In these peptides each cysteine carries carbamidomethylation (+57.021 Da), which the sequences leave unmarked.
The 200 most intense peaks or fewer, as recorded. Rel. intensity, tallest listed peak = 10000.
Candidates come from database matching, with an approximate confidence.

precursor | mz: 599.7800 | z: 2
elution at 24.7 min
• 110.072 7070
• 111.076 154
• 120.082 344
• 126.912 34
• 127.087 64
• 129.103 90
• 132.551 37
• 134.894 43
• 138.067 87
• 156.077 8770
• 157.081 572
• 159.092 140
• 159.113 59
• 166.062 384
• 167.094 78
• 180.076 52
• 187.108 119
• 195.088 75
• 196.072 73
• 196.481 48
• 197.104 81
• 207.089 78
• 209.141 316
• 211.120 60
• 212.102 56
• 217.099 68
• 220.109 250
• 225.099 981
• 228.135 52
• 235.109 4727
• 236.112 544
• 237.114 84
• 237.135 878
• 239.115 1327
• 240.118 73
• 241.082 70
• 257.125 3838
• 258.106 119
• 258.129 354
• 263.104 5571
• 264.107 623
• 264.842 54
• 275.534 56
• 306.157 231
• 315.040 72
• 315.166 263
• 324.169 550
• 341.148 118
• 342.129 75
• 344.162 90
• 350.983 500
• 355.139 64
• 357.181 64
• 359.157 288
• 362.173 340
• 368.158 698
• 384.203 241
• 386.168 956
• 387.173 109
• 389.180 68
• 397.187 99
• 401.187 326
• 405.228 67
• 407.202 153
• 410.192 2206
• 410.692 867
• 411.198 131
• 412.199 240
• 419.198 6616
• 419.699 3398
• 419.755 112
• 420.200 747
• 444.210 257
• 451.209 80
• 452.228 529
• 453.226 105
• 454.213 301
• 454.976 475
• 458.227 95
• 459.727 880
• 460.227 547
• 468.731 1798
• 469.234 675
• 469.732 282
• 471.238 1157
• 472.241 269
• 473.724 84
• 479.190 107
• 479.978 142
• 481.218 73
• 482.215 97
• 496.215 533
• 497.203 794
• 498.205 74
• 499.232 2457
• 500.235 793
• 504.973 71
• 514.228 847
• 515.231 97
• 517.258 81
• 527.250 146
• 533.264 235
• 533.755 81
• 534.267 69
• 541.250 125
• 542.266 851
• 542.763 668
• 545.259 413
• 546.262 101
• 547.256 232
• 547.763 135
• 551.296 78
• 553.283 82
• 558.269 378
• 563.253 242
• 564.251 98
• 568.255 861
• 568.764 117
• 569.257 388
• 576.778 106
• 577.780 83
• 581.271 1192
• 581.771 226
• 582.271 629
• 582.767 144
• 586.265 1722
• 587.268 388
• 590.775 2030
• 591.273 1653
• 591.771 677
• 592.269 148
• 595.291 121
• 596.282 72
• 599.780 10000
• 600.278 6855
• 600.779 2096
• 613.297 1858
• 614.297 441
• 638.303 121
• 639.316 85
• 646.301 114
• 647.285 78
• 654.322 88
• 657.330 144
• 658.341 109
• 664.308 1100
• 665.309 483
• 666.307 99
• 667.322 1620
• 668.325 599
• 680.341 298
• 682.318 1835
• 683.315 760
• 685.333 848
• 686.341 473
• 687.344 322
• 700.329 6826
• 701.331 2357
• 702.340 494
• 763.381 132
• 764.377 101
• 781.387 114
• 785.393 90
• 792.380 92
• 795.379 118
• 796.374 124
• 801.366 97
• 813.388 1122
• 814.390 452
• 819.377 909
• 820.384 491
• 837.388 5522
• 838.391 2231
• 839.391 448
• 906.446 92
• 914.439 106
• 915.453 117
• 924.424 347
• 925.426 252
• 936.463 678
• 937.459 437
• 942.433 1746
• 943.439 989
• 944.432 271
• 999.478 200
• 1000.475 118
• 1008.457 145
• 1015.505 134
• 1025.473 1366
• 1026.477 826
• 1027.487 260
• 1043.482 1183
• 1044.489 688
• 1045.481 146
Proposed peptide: DFVHSVQETH
Confidence: near certain, 99%
Chemical formula: C52H75N15O18; Error: +3.3 ppm; Explained intensity: 90%; Cleavages seen: 9 of 9; Source protein: Baculoviral IAP repeat-containing protein 7 (BIRC7, Q96CA5); Location: 161-170; Taxon: Homo sapiens; Neutral mass: 1197.545 Da; Order not shown by the fragments: none
Peak labels: 156.077: y(1), 257.125: y(2), 386.168: y(3), 514.228: y(4), 613.297: y(5), 700.329: y(6), 837.388: y(7), 419.198: y(7)^2, 936.463: y(8), 468.731: y(8)^2, 542.266: y(9)^2, 263.104: b(2), 362.173: b(3), 499.232: b(4), 586.265: b(5), 685.333: b(6), 813.388: b(7), 407.202: b(7)^2, 942.433: b(8), 1043.482: b(9), 138.067: y(1)-18, 239.115: y(2)-18, 368.158: y(3)-18, 496.215: y(4)-18, 497.203: y(4)-17, 595.291: y(5)-18, 682.318: y(6)-18, 819.377: y(7)-18, 410.192: y(7)-18^2, 459.727: y(8)-18^2, 533.264: y(9)-18^2, 533.755: y(9)-17^2, 344.162: b(3)-18, 481.218: b(4)-18, 568.255: b(5)-18, 667.322: b(6)-18, 795.379: b(7)-18, 924.424: b(8)-18, 1025.473: b(9)-18, 235.109: a(2), 471.238: a(4), 558.269: a(5), 785.393: a(7), 914.439: a(8), 590.775: p-18^2, 599.780: p^2, 159.113: int SV-28, 187.108: int SV, 197.104: int HS-28, 207.089: int HS-18, 209.141: int VH-28, 225.099: int HS, 228.135: int VQ, 237.135: int VH, 306.157: int VHS-18, 315.166: int SVQ, 324.169: int VHS, 341.148: int QET-18, 357.181: int VQE, 359.157: int QET, 384.203: int FVH, 444.210: int SVQE, 452.228: int HSVQ, 458.227: int VQET, 110.072: imm H, 120.082: imm F, 111.076: imm H M+1, 157.081: y(1) M+1, 236.112: a(2) M+1, 237.114: a(2) M+2, 240.118: y(2)-18 M+1, 258.129: y(2) M+1, 264.107: b(2) M+1, 387.173: y(3) M+1, 410.692: y(7)-18^2 M+1, 411.198: y(7)-18^2 M+2, 419.699: y(7)^2 M+1, 420.200: y(7)^2 M+2, 460.227: y(8)-18^2 M+1, 469.234: y(8)^2 M+1, 469.732: y(8)^2 M+2, 472.241: a(4) M+1, 498.205: y(4)-17 M+1, 500.235: b(4) M+1, 515.231: y(4) M+1, 542.763: y(9)^2 M+1, 569.257: b(5)-18 M+1, 587.268: b(5) M+1, 591.273: p-18^2 M+1, 591.771: p-18^2 M+2, 592.269: p-18^2 M+3, 600.278: p^2 M+1, 600.779: p^2 M+2, 614.297: y(5) M+1, 668.325: b(6)-18 M+1, 686.341: b(6) M+1, 687.344: b(6) M+2, 701.331: y(6) M+1, 702.340: y(6) M+2, 814.390: b(7) M+1, 820.384: y(7)-18 M+1, 838.391: y(7) M+1, 839.391: y(7) M+2, 925.426: b(8)-18 M+1, 937.459: y(8) M+1, 943.439: b(8) M+1, 1026.477: b(9)-18 M+1, 1027.487: b(9)-18 M+2, 1044.489: b(9) M+1

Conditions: Organism: Homo sapiens. Fragmentation type: HCD.